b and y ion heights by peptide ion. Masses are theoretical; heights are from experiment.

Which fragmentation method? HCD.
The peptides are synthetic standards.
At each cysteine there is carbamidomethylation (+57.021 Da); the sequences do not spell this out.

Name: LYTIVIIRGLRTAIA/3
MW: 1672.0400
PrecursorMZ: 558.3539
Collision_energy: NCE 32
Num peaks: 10
203.1390 1 y2
277.1547 6 b2
378.2024 1 b3
485.8115 1 y9++
542.3535 4 y10++
591.8877 16 y11++
648.4297 15 y12++
698.9536 100 y13++
701.4304 2 y7
780.4852 26 y14++

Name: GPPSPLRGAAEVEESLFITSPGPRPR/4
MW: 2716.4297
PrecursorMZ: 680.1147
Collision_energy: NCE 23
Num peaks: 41
155.0815 13 b2
175.1190 1 y1
252.1343 2 b3
339.1663 2 b4
340.2036 1 y6++
383.7196 1 y7++
417.2350 1 b9++
434.2434 2 y8++
452.7536 1 b10++
490.7854 4 y9++
517.2749 2 b11++
529.2826 1 y14+++
562.3054 1 y15+++
564.3196 11 y10++
566.8091 2 b12++
620.8617 3 y11++
631.3304 2 b13++
664.3777 6 y12++
679.3998 1 y6
695.8517 2 b14++
723.7186 1 y20+++
728.8990 5 y13++
739.3677 1 b15++
761.4132 1 y21+++
762.4257 1 b8
793.4203 6 y14++
793.7642 8 y22+++
795.9097 1 b16++
816.0957 1 b24+++
822.7748 8 y23+++
833.4628 1 b9
842.9545 3 y15++
855.1257 100 y24+++
869.4440 2 b17++
907.4758 1 y16++
925.9860 1 b18++
942.9943 1 y17++
976.5098 1 b19++
1033.5425 1 b11
1132.6110 1 b12
1261.6536 1 b13

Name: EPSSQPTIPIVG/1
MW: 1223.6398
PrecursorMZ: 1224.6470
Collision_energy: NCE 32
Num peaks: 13
175.1077 4 y2
227.1026 3 b2
314.1347 3 b3
385.2445 100 y4
401.1667 4 b4
498.3286 12 y5
529.2253 73 b5
626.2780 6 b6
696.4291 38 y7
727.3257 27 b7
840.4098 81 b8
937.4625 3 b9
1149.6150 3 b11

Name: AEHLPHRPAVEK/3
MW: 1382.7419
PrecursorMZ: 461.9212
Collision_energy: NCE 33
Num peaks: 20
147.1128 28 y1
201.0870 13 b2
226.1186 4 b4++
276.1554 4 y2
338.1459 56 b3
350.2110 2 y6++
418.7405 16 y7++
421.2250 5 b7++
451.2299 16 b4
467.2669 100 y8++
505.2700 14 b9++
523.8089 38 y9++
554.8041 9 b10++
592.3384 25 y10++
619.3254 15 b11++
656.8597 4 y11++
685.3416 3 b6
699.4148 3 y6
836.4737 4 y7
933.5265 34 y8

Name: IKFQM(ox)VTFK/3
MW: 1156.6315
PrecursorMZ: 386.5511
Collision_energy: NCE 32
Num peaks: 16
147.1128 100 y1
198.1181 1 y3++
242.1863 10 b2
294.1812 80 y2
332.6780 2 b5++
385.1993 1 y6++
389.2547 4 b3
395.2289 66 y3
458.7335 2 y7++
494.2973 34 y4
517.3133 4 b4
522.7809 26 y8++
641.3327 14 y5
664.3487 2 b5
769.3913 15 y6
916.4597 14 y7

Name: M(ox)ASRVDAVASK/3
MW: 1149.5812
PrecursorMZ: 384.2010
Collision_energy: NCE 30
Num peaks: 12
147.1128 87 y1
202.6288 4 y4++
234.1448 91 y2
305.1819 100 y3
374.1763 4 b7++
404.2504 26 y4
423.2456 4 y8++
466.7616 62 y9++
475.2875 24 y5
502.2802 54 y10++
590.3144 10 y6
747.3454 16 b7

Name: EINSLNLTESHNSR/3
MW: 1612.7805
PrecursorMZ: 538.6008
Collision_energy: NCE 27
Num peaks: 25
175.1190 1 y1
243.1339 11 b2
257.1300 1 y4++
262.1510 2 y2
300.6461 6 y5++
357.1768 2 b3
365.1674 5 y6++
376.1939 6 y3
415.6912 28 y7++
444.2089 1 b4
472.2332 30 y8++
513.2528 8 y4
529.2547 95 y9++
557.2930 1 b5
585.7968 58 y10++
600.2849 17 y5
629.3127 71 y11++
671.3359 1 b6
686.3342 100 y12++
729.3275 18 y6
742.8762 2 y13++
830.3751 33 y7
943.4592 8 y8
1057.5021 11 y9
1170.5862 1 y10

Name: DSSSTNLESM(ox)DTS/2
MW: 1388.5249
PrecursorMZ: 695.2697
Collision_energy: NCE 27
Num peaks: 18
203.0663 46 b2
207.0975 48 y2
290.0983 16 b3
322.1245 12 y3
377.1303 12 b4
469.1599 26 y4
478.1780 10 b5
556.1919 100 y5
592.2209 45 b6
685.2345 36 y6
705.3050 89 b7
798.3186 42 y7
834.3476 26 b8
912.3615 14 y8
921.3796 10 b9
1013.4092 8 y9
1068.4150 5 b10
1183.4419 12 b11

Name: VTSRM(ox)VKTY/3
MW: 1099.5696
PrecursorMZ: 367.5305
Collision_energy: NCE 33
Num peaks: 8
182.0812 100 y1
201.1234 14 b2
283.1288 100 y2
411.2238 22 y3
450.7340 15 y7++
460.2551 11 b8++
501.2579 22 y8++
591.2919 46 b5

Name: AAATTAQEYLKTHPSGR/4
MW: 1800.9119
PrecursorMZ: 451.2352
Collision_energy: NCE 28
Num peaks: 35
143.0815 99 b2
175.1190 1 y1
208.6162 34 y4++
214.1186 14 b3
232.1404 1 y2
277.1457 7 y5++
299.1751 3 y8+++
315.1663 4 b4
319.1725 9 y3
327.6695 6 y6++
353.5296 1 y9+++
391.7170 15 y7++
416.2252 85 y4
439.2299 10 y11+++
448.2591 18 y8++
462.9052 35 b13+++
462.9090 35 y12+++
496.5916 59 y13+++
524.2668 15 b15+++
529.7907 44 y9++
530.2741 68 y14+++
553.2841 22 y5
553.9531 39 y15+++
577.6322 3 y16+++
594.3120 62 y10++
654.3318 34 y6
658.3413 67 y11++
693.8542 100 b13++
693.8599 100 y12++
744.3837 86 y13++
782.4268 17 y7
794.9075 18 y14++
895.5108 8 y8
1058.5741 7 y9
1187.6167 1 y10

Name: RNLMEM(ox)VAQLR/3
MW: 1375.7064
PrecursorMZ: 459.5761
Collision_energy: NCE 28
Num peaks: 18
175.1190 8 y1
244.1530 2 y4++
258.1416 1 b4++
271.1513 3 b2
288.2030 8 y2
322.6629 6 b5++
367.2049 6 y6++
384.2354 34 b3
396.1806 16 b6++
416.2616 31 y3
487.2987 100 y4
515.2759 49 b4
586.3671 59 y5
644.3185 51 b5
733.4025 11 y6
791.3539 40 b6
862.4451 10 y7
890.4222 5 b7

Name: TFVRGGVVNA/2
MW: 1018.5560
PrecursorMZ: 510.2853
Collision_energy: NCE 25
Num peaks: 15
204.0979 49 y2
249.1234 14 b2
303.1663 8 y3
348.1918 1 b3
359.2057 5 b7++
408.7400 8 b8++
465.7614 19 b9++
504.2929 4 b4
516.2776 1 y6
618.3358 3 b6
672.3787 4 y7
717.4042 50 b7
771.4471 20 y8
816.4727 100 b8
930.5156 5 b9

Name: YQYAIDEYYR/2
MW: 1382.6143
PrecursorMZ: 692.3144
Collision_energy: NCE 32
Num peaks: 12
175.1190 11 y1
292.1292 71 b2
338.1823 4 y2
455.1925 12 b3
501.2456 12 y3
526.2296 2 b4
630.2882 28 y4
745.3151 32 y5
858.3992 26 y6
929.4363 41 y7
1092.4996 100 y8
1220.5582 2 y9